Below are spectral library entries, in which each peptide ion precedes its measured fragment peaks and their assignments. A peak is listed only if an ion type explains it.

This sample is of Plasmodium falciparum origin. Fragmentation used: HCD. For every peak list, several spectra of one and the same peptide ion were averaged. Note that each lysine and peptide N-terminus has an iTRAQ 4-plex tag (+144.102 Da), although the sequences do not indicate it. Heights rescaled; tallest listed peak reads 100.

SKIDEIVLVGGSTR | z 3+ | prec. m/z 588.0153
[145.109] 9 "cleaved tag"
[158.092] 5 "y1-NH3"
[175.119] 11 "y1"
[185.165] 11 "internal IV-CO"
[213.160] 6 "internal IV"
[232.141] 2 "b1"
[252.673] 4 "b2++"
[309.215] 5 "b3++"
[363.199] 2 "y3"
[366.729] 100 "b4++"
[403.194] 2 "y4-NH3"
[420.221] 9 "y4"
[422.246] 2 "b5-H2O++"
[431.250] 93 "b5++"
[459.233] 2 "y5-H2O"
[460.216] 7 "y5-NH3"
[477.243] 76 "y5"
[478.788] 2 "b6-H2O++"
[487.793] 58 "b6++"
[501.317] 2 "internal KID"
[504.340] 3 "b2"
[537.327] 37 "b7++"
[558.300] 2 "y6-H2O"
[559.285] 3 "y6-NH3"
[576.311] 64 "y6"
[593.869] 10 "b8++"
[617.424] 3 "b3"
[672.370] 3 "y7-NH3"
[689.396] 50 "y7"
[732.452] 11 "b4"
[788.464] 19 "y8"
[833.500] 3 "a5"
[861.494] 23 "b5"
[901.549] 3 "y9"
[946.583] 2 "a6"
[974.579] 12 "b6"
[1030.591] 5 "y10"
[1073.647] 5 "b7"
Estimated confidence: near certain

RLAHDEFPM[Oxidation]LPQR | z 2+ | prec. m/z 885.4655
[175.119] 8 "y1"
[383.203] 7 "y3-NH3"
[400.230] 3 "y3"
[513.313] 1 "y4"
[622.388] 1 "b4"
[629.311] 2 "b9++"
[693.403] 2 "y6-CH4SO"
[720.390] 1 "b5-NH3"
[737.416] 10 "b5"
[840.472] 3 "y7-CH4SO"
[853.465] 100 "prec-CH4SO++"
[866.459] 2 "b6"
[876.459] 2 "prec-H2O++"
[876.954] 4 "prec-NH3++"
[877.455] 7 "prec-NH3++ isotope"
[969.514] 6 "y8-CH4SO"
[985.533] 3 "a7"
[996.502] 1 "b7-NH3"
[1013.526] 2 "b7"
[1033.513] 3 "y8"
[1084.542] 2 "y9-CH4SO"
[1193.617] 1 "b9-CH4SO"
[1221.601] 2 "y10-CH4SO"
[1292.637] 1 "y11-CH4SO"
[1306.700] 2 "b10-CH4SO"
[1405.718] 1 "y12-CH4SO"
[1406.722] 2 "y12-CH4SO isotope"
[1531.816] 1 "b12-CH4SO"
Estimated confidence: near certain

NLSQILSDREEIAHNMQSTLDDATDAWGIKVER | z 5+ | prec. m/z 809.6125
[110.071] 25 "H immonium"
[145.108] 6 "cleaved tag"
[159.092] 10 "W immonium"
[175.119] 14 "y1"
[187.144] 5 "internal TL-CO"
[215.139] 4 "internal TL"
[252.109] 6 "internal HN"
[259.152] 7 "b1"
[304.162] 5 "y2"
[403.230] 8 "y3"
[423.270] 8 "y6++"
[516.310] 14 "y7++"
[551.829] 60 "y8++"
[569.317] 6 "b4-H2O"
[584.312] 25 "b14+++"
[587.328] 14 "b4"
[609.343] 8 "y9++"
[622.326] 100 "b15+++"
[650.855] 6 "b10++"
[659.866] 11 "y10++"
[666.006] 23 "b16+++"
[675.428] 17 "y4"
[695.385] 24 "y11++"
[700.415] 10 "b5"
[708.693] 19 "b17+++"
[715.374] 40 "b11++"
[752.898] 18 "y12++"
[765.382] 5 "y19+++"
[771.917] 36 "b12++"
[788.512] 6 "y5"
[806.008] 6 "prec-H2O^5"
[806.211] 17 "prec-NH3^5"
[806.411] 28 "prec-NH3^5 isotope"
[806.609] 23 "prec-NH3^5 2nd isotope"
[806.809] 16 "prec-NH3^5 3rd isotope"
[807.435] 84 "b13++"
[845.533] 36 "y6"
[866.954] 19 "y14++"
[875.965] 10 "b14++"
[885.766] 6 "b22+++"
[917.478] 15 "y15++"
[932.986] 9 "b15++"
[960.994] 29 "y16++"
[1015.557] 5 "b8"
[1016.510] 10 "y17-NH3++"
[1025.023] 7 "y17++"
[1031.613] 13 "y7"
[1102.651] 12 "y8"
Estimated confidence: near certain

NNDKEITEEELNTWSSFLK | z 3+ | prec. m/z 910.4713
[102.055] 9 "E immonium"
[145.108] 21 "cleaved tag"
[159.092] 24 "W immonium"
[197.129] 6 "internal IT-H2O"
[198.088] 4 "internal NT-H2O"
[200.140] 5 "internal LN-CO"
[213.088] 8 "internal TE-H2O"
[215.139] 8 "internal IT"
[216.098] 8 "internal NT"
[228.135] 11 "internal LN"
[231.098] 6 "internal TE"
[235.108] 4 "internal SF"
[241.083] 5 "internal EE-H2O"
[243.135] 7 "internal EI"
[259.093] 7 "internal EE"
[259.153] 7 "b1"
[260.139] 6 "internal TW-CO"
[261.158] 5 "internal FL"
[288.136] 4 "internal TW"
[291.216] 100 "y1"
[339.168] 4 "internal ELN-H2O"
[357.178] 4 "internal ELN"
[402.248] 5 "internal KE"
[404.300] 50 "y2"
[445.236] 28 "b5++"
[488.224] 31 "b3"
[501.778] 20 "b6++"
[543.297] 14 "b7-H2O++"
[551.369] 25 "y3"
[552.302] 13 "b7++"
[607.818] 9 "b8-H2O++"
[616.823] 35 "b8++"
[638.402] 39 "y4"
[681.345] 53 "b9++"
[725.434] 70 "y5"
[736.861] 8 "b10-H2O++"
[737.358] 9 "b10-NH3++"
[745.866] 82 "b10++"
[760.420] 6 "b4"
[802.409] 21 "b11++"
[850.921] 5 "b12-NH3++"
[859.430] 19 "b12++"
[889.463] 17 "b5"
[900.949] 8 "b13-H2O++"
[1002.549] 13 "b6"
[1003.536] 10 "b6 isotope"
[1012.563] 19 "y7"
[1109.583] 7 "y8-NH3"
[1126.605] 19 "y8"
[1232.636] 7 "b8"
[1239.688] 6 "y9"
[1361.682] 5 "b9"
Estimated confidence: near certain

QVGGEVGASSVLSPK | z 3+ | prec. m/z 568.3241
[101.072] 5 "Q immonium"
[102.056] 4 "E immonium"
[129.067] 7 "internal GA"
[129.103] 7 "internal VG-CO"
[145.109] 16 "cleaved tag"
[157.098] 4 "internal VG"
[159.114] 4 "internal SV-CO"
[167.083] 2 "internal SP-H2O"
[173.129] 2 "internal LS-CO"
[185.093] 2 "internal SP"
[185.166] 3 "internal VL-CO"
[187.109] 3 "internal SV"
[194.639] 8 "y2++"
[198.088] 7 "internal GAS-H2O"
[201.124] 9 "internal LS"
[213.161] 2 "internal VL"
[216.099] 2 "internal GAS"
[228.136] 2 "internal VGA"
[229.120] 5 "internal EV"
[273.170] 8 "b1"
[291.217] 63 "y1"
[344.245] 2 "a2"
[370.259] 2 "y2-H2O"
[372.239] 13 "b2"
[388.270] 100 "y2"
[429.261] 3 "b3"
[457.292] 6 "y3-H2O"
[475.303] 38 "y3"
[486.285] 5 "b4"
[570.377] 5 "y4-H2O"
[587.331] 4 "a5"
[588.388] 28 "y4"
[615.326] 39 "b5"
[687.458] 4 "y5"
[696.384] 2 "b6-H2O"
[714.396] 19 "b6"
[771.417] 35 "b7"
[774.490] 3 "y6"
[842.455] 11 "b8"
[861.525] 2 "y7"
[911.477] 5 "b9-H2O"
[929.488] 2 "b9"
[998.510] 14 "b10-H2O"
[1016.521] 2 "b10"
Estimated confidence: near certain